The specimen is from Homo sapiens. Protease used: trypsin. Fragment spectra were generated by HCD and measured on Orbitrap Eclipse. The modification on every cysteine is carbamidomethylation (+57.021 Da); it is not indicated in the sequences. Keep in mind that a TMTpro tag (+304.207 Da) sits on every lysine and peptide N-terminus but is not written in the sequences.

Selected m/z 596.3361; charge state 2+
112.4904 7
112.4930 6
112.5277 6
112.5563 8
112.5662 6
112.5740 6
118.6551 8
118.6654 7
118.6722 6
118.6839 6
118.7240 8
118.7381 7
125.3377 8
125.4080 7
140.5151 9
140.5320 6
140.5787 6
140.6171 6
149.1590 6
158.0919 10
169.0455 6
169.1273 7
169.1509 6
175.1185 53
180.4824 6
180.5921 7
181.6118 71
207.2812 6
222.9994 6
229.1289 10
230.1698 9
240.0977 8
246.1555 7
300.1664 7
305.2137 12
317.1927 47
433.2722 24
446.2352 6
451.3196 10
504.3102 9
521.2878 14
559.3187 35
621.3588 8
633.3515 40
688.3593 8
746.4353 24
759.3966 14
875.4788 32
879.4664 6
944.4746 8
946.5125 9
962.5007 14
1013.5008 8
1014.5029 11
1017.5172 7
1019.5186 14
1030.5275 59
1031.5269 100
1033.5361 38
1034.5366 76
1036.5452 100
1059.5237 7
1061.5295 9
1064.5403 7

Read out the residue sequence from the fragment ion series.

With m/z 596.3361 and charge 2+, the precursor has a neutral mass of 1190.658 Da.

y ladder, starting at 19.018 for water plus a proton, read from the C-terminus:
y1 175.1185: +156.1007 = R
y2 246.1555: +71.0370 = A
y3 317.1927: +71.0372 = A
y4 446.2352: +129.0425 = E
y5 559.3187: +113.0835 = L/I
y6 688.3593: +129.0406 = E
y7 759.3966: +71.0373 = A
MH+ minus the last y ion: 432.27 = Q with the terminal +304.21

Start at 1.007 (a proton) and follow the b series from the N-terminus:
b1 433.2722: +432.2649 = Q with the terminal +304.21
b2 504.3102: +71.0380 = A
b3 633.3515: +129.0413 = E
b4 746.4353: +113.0838 = L/I
b5 875.4788: +129.0435 = E
b6 946.5125: +71.0337 = A
MH+ - H2O - last b ion: 227.14 = a gap that could be A + R, or L/I + N, or Q + V

So the match is QAELEAAR, and its mass works out to 1190.658 Da. Telling L from I takes more than these masses.

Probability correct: 0.99
Labelled peaks: {"175.1185": "y1", "246.1555": "y2", "317.1927": "y3", "446.2352": "y4", "559.3187": "y5", "688.3593": "y6", "759.3966": "y7", "433.2722": "b1", "504.3102": "b2", "633.3515": "b3", "746.4353": "b4", "875.4788": "b5", "946.5125": "b6", "158.0919": "y1-NH3", "229.1289": "y2-NH3", "300.1664": "y3-NH3", "305.2137": "tag ion"}